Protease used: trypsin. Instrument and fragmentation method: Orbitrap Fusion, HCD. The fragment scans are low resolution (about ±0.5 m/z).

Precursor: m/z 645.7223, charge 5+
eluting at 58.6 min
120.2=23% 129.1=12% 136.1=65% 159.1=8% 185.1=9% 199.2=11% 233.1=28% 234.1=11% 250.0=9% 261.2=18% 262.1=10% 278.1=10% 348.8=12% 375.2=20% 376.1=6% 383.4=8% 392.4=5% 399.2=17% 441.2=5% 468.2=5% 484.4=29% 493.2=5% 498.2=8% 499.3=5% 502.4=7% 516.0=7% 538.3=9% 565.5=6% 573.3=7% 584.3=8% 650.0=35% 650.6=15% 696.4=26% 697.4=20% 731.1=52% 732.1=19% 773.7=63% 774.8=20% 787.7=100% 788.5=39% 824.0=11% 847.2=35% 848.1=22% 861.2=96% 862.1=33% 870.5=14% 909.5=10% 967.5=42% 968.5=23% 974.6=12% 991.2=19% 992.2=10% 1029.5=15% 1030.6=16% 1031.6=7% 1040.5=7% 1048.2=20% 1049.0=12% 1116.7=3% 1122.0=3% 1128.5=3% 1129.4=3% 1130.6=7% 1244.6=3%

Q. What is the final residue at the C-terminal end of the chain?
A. Lysine, i.e. K.

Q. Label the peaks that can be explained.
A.
ion	m/z
b14^2	787.7
b15^2	861.2
Y immonium	136.1
b13^2	731.1
y9	967.5
y9^2	484.4
y6	696.4
F immonium	120.2
y9 M+1	968.5
b18^2	1048.2
b17^2	991.2
b2-18	261.2
y3	399.2
y8	870.5
y6^2	348.8
y1-18	129.1
b16^2	909.5
y4	498.2
a5	584.3
y10	1130.6
y7^2	392.4
y11	1244.6

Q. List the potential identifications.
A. YDYLGDRRPVPAGLFPYNYPSSPTVHDK
Confidence in the match: 99%
Other possibilities: -

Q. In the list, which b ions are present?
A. b13, b14, b15, b16, b17 and b18.

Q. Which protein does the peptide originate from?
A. Pleckstrin homology domain-containing family A member 6 (Plekha6, Q7TQG1), residues 509 to 536.

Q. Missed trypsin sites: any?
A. 1 in total, after R7.

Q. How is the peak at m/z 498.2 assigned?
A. The signal at m/z 498.2 corresponds to y4, namely the last 4 residues (VHDK), charge 1+.